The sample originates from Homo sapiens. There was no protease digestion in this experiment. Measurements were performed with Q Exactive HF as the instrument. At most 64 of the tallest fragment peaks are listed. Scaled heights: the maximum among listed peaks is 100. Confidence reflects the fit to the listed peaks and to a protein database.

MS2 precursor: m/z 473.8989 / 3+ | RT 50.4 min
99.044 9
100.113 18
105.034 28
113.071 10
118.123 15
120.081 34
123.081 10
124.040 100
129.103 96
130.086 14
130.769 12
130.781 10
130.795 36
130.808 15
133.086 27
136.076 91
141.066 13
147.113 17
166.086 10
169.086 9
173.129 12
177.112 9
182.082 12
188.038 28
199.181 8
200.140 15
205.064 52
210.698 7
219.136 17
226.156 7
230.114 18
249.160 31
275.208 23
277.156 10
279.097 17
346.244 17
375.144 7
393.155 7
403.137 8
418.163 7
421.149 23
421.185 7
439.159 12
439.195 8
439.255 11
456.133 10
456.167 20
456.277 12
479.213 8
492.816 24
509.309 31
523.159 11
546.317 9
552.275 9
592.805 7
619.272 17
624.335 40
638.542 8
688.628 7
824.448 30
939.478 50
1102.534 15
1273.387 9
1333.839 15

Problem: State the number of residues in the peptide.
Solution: The peptide is 12 residues long.

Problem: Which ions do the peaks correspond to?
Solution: 147.11 (y1), 275.21 (y2), 346.24 (y3), 509.31 (y4), 624.34 (y5), 824.45 (y7), 939.48 (y8), 1102.53 (y9), 205.06 (b2), 129.10 (y1-H2O), 130.09 (y1-NH3), 141.07 (b2-CH4SO), 619.27 (b6-CH4SO), 479.21 (IYDS internal), 136.08 (imm. Y)

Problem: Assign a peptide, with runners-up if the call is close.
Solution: GM[+15.9949]IYDSLDYAKK (0.99)

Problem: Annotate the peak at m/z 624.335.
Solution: It is y5 at m/z 624.335: the last 5 residues (DYAKK), charge 1+.

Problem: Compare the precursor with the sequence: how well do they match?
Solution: The expected m/z is 473.8990, making the error -0.2 ppm.